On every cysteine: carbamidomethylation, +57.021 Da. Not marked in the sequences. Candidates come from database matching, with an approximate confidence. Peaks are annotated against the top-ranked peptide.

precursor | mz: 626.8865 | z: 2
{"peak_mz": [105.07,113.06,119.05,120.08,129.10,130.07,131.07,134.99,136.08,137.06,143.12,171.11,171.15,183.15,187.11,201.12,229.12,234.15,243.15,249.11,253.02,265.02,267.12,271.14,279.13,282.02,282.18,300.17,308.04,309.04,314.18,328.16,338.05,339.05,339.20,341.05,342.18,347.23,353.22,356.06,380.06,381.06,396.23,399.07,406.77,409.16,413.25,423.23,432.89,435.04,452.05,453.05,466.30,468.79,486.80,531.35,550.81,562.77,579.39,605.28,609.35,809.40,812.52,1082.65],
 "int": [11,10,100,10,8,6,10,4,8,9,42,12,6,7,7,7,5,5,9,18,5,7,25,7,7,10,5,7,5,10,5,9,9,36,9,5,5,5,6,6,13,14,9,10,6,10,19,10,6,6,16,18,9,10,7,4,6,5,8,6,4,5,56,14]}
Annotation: [(234.15, "y_2"), (347.23, "y_3"), (531.35, "y_5"), (812.52, "y_8"), (406.77, "y_8^2"), (1082.65, "y_12"), (171.11, "b_2"), (342.18, "b_5"), (129.10, "y_1-H2O"), (423.23, "b_6-H2O"), (143.12, "a_2"), (314.18, "a_5"), (271.14, "internal GGGV"), (282.18, "internal PLA"), (353.22, "internal PLAA"), (466.30, "internal PLAAL"), (579.39, "internal PLAALL")]
Hits:
#1 GIGGGVPLAALLSK | strong
Formula: C57H101N15O16 | Backbone bonds with an ion: 6 of 13 | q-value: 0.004 | Protein: Acetylornithine aminotransferase (argD, A0AAW9CTM5) | Residues: 249-262 | Observed mass: 1251.758 Da | Residues whose order the peaks leave open: G1-I2, P7-A9, A10-L11, S13-K14

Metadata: Species listed for the study: Homo sapiens and Burkholderia thailandensis. The sample: extract: total lysate (input); fraction: gel band 10. The enzyme used for digestion was trypsin. Spectra from Q Exactive.